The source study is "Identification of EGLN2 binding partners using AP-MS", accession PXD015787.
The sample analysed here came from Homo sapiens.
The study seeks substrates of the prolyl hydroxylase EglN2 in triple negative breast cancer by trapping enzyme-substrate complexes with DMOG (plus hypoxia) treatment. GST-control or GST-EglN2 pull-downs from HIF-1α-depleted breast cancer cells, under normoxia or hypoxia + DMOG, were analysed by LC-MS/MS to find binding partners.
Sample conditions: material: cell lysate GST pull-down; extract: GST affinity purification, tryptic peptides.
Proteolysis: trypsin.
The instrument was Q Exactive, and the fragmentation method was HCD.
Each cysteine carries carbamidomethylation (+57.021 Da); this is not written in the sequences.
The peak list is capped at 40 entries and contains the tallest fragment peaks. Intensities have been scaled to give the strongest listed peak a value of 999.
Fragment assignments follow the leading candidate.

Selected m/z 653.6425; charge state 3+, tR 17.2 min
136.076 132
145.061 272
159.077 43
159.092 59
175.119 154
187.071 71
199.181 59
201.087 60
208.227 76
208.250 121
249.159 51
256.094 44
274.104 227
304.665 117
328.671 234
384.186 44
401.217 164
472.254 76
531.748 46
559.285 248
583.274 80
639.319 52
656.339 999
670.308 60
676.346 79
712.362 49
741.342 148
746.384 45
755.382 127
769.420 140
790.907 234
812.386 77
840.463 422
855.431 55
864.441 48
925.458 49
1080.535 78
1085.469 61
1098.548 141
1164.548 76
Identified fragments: y1 +R (175.119), y3 +PE (401.217), y4 +A (472.254), y5 +S (559.285), y6 +P (656.339), y6²⁺ (328.671), y7 +L (769.420), y8 +A (840.463), y10 +EE (1098.548), b2 +GS (145.061), y3-NH3 (384.186), y6-NH3 (639.319), y10-H2O (1080.535), internal AS (159.077), internal GE (187.071), internal EA (201.087), internal SGE-H2O (256.094), internal SGE (274.104)
Proposed peptide: GSGEASAGLMEEALPSAPER
Confidence: probable, 90%
Modifications: none | Chemical formula: C80H131N23O32S | Cleavages seen: 9 of 19 | From protein: Prolyl hydroxylase EGLN2 (EGLN2, Q96KS0) | Organism: Homo sapiens | Precursor neutral mass: 1957.906 Da | Peptide ends: one end was not made by the enzyme